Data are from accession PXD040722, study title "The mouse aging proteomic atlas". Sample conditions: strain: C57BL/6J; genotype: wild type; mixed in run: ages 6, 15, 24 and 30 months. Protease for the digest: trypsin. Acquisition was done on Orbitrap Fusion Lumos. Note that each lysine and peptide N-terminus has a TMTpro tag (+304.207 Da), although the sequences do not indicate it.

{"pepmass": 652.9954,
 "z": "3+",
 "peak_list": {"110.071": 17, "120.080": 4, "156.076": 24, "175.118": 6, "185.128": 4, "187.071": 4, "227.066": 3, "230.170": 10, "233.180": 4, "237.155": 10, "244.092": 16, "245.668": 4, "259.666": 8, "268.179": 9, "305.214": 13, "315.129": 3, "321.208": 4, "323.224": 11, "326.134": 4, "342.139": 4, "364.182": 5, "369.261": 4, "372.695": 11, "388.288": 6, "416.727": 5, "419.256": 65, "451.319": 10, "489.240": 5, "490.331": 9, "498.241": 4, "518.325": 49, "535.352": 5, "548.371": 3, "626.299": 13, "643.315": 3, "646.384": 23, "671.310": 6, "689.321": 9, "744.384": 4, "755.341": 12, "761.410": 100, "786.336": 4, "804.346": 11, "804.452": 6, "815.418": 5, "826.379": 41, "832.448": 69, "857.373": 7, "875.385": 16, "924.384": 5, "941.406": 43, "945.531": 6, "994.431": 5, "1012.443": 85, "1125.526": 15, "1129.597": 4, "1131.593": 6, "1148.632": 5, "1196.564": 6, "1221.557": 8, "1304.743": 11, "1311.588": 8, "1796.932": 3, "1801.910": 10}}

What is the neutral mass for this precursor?
Neutral mass: 1955.964 Da; formula: (m/z − 1.00728) × 3.

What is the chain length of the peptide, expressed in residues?
15 residues.

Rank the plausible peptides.
NVQDAIADAEQRGEH
Reliability: confident

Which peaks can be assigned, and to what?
[(110.071, "imm. H"), (156.076, "y1"), (185.128, "AI internal"), (187.071, "DA internal"), (244.092, "QD internal"), (305.214, "cleaved tag"), (315.129, "QDA internal"), (342.139, "y3"), (419.256, "b1"), (490.331, "a2"), (498.241, "y4"), (518.325, "b2"), (626.299, "y5"), (646.384, "b3"), (744.384, "b4-NH3"), (755.341, "y6"), (761.410, "b4"), (804.452, "a5"), (815.418, "b5-NH3"), (826.379, "y7"), (832.448, "b5"), (924.384, "y8-NH3"), (941.406, "y8"), (945.531, "b6"), (994.431, "y9-H2O"), (1012.443, "y9"), (1125.526, "y10"), (1131.593, "b8"), (1196.564, "y11"), (1311.588, "y12"), (1801.910, "b14")]

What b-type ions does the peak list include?
b1, b2, b3, b4, b5, b6, b8 and b14.

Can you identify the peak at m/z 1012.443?
The peak at m/z 1012.443 is assigned to y9, which represents the last 9 residues (ADAEQRGEH), charge 1+.

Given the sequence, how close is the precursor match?
The error is +1.1 ppm, given a calculated m/z of 652.9947.

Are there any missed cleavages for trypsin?
1 missed, following R12.